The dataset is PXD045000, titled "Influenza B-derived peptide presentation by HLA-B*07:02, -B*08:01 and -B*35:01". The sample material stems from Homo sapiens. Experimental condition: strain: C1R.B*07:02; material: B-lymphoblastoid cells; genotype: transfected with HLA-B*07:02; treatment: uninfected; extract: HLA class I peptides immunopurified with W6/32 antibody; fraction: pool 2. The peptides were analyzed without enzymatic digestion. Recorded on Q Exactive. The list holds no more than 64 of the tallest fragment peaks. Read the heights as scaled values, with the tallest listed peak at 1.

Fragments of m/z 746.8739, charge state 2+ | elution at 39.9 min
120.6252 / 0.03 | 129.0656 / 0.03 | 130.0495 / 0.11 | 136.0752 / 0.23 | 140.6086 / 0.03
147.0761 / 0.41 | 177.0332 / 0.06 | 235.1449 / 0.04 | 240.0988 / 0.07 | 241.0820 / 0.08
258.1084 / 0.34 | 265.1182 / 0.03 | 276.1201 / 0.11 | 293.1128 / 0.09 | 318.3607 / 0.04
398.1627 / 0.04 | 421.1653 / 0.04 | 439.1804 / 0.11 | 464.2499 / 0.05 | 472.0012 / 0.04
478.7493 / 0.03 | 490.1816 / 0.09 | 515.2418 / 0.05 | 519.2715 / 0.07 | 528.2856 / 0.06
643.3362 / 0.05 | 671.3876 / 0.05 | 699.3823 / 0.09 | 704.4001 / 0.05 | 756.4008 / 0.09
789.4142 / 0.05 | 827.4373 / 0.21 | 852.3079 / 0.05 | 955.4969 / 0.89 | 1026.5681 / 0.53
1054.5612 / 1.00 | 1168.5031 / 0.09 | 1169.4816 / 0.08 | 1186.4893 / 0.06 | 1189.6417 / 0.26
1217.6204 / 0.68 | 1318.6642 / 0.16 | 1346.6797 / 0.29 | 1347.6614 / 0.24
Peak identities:
| m/z | ion |
|---|---|
| 147.0761 | y1 |
| 276.1201 | y2 |
| 439.1804 | y3 |
| 699.3823 | b6 |
| 756.4008 | b7 |
| 827.4373 | b8 |
| 955.4969 | b9 |
| 1054.5612 | b10 |
| 1217.6204 | b11 |
| 1346.6797 | b12 |
| 129.0656 | y1-H2O |
| 130.0495 | y1-NH3 |
| 258.1084 | y2-H2O |
| 421.1653 | y3-H2O |
| 519.2715 | b10-NH3^2 |
| 671.3876 | a6 |
| 1026.5681 | a10 |
| 265.1182 | int YE-CO |
| 293.1128 | int YE |
| 136.0752 | imm. Y |
Candidates:
  DNVRTIGAQVYEQ - 0.99
PTMs: none
Molecular formula: C63H101N19O23
Monoisotopic mass: 1491.7318 Da
Error: +1.0 ppm
Share of listed intensity explained: 75%
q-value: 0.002
Protein match: Beta-1,4-galactosyltransferase 5 (B4GALT5, O43286)
Protein's organism: Homo sapiens